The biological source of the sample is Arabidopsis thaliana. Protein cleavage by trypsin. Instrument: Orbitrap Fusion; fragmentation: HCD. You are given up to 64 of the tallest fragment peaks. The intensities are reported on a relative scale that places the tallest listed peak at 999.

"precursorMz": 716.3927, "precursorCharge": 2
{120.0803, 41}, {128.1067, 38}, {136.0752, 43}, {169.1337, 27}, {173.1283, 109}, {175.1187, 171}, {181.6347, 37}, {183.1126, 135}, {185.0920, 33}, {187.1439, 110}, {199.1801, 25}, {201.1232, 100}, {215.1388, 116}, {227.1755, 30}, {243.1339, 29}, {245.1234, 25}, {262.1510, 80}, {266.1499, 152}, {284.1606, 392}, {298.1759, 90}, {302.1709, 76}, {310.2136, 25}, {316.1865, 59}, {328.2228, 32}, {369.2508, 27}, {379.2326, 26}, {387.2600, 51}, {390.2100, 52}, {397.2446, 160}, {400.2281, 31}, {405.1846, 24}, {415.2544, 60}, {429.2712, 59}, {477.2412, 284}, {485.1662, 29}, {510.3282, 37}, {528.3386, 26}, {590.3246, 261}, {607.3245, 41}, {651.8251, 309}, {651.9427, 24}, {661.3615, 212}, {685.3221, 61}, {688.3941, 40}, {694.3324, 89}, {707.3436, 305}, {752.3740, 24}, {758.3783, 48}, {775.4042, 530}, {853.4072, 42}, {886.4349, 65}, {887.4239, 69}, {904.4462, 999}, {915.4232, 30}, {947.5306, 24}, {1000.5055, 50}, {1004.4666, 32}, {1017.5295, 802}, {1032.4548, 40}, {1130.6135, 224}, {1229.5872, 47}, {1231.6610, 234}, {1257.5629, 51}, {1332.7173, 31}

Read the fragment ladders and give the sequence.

In neutral form, the 2+ precursor at m/z 716.3927 has a mass of 1430.771 Da.

Stepping through the y ions from the C-terminus, beginning from water plus a proton (19.018):
y1 175.1187: +156.1009 = R
y2 262.1510: +87.0323 = S
y3 390.2100: +128.0590 = Q
y4 477.2412: +87.0312 = S
y5 590.3246: +113.0834 = L/I
y6 661.3615: +71.0369 = A
y7 775.4042: +114.0427 = N
y8 904.4462: +129.0420 = E
y9 1017.5295: +113.0833 = L/I
y10 1130.6135: +113.0840 = L/I
y11 1231.6610: +101.0475 = T
y12 1332.7173: +101.0563 = T
From the last y ion to the intact peptide (MH+): 99.06 = V

b series, N-terminal end first, starting from the mass of a proton (1.007):
b2 201.1232: +200.1159 = a gap, perhaps L/I + S, or T + V
b3 302.1709: +101.0477 = T
b4 415.2544: +113.0835 = L/I
b5 528.3386: +113.0842 = L/I

The matching peptide is VTTLLENALSQSR; 1430.773 Da is its calculated mass. The mass differences alone cannot distinguish L from I.

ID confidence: 0.99
Assigned peaks: 173.1283 -> a_2, 175.1187 -> y_1, 183.1126 -> b_2-H2O, 187.1439 -> internal TL-CO, 199.1801 -> internal LL-CO, 201.1232 -> b_2, 215.1388 -> internal TL, 227.1755 -> internal LL, 243.1339 -> internal LE, 245.1234 -> y_2-NH3, 262.1510 -> y_2, 284.1606 -> b_3-H2O, 298.1759 -> internal TTL-H2O, 302.1709 -> b_3, 310.2136 -> internal TLL-H2O, 316.1865 -> internal TTL, 328.2228 -> internal TLL, 387.2600 -> a_4, 390.2100 -> y_3, 397.2446 -> b_4-H2O, 415.2544 -> b_4, 429.2712 -> internal TTLL, 477.2412 -> y_4, 510.3282 -> b_5-H2O, 528.3386 -> b_5, 590.3246 -> y_5, 607.3245 -> y_11-H2O^2, 661.3615 -> y_6, 758.3783 -> y_7-NH3, 775.4042 -> y_7, 886.4349 -> y_8-H2O, 887.4239 -> y_8-NH3, 904.4462 -> y_8, 1000.5055 -> y_9-NH3, 1017.5295 -> y_9, 1130.6135 -> y_10, 1231.6610 -> y_11, 1332.7173 -> y_12